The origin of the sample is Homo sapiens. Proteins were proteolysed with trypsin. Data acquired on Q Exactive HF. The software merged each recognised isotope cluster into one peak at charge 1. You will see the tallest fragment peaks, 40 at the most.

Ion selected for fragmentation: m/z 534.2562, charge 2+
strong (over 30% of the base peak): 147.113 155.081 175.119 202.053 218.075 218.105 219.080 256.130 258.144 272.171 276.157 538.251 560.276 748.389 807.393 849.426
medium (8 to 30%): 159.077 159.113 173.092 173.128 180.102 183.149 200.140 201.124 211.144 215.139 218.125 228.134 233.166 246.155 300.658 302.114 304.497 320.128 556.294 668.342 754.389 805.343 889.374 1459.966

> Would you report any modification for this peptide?
Yes, the peptide carries oxidation on M2.

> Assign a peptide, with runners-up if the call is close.
AM(ox)TPIFDEK (prob. 0.99)

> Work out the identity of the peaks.
* 147.113 = y(1)
* 276.157 = y(2)
* 538.251 = y(4)
* 748.389 = y(6)
* 219.080 = b(2)
* 320.128 = b(3)
* 258.144 = y(2)-H2O
* 155.081 = b(2)-CH4SO
* 256.130 = b(3)-CH4SO
* 302.114 = b(3)-H2O

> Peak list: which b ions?
b2 and b3.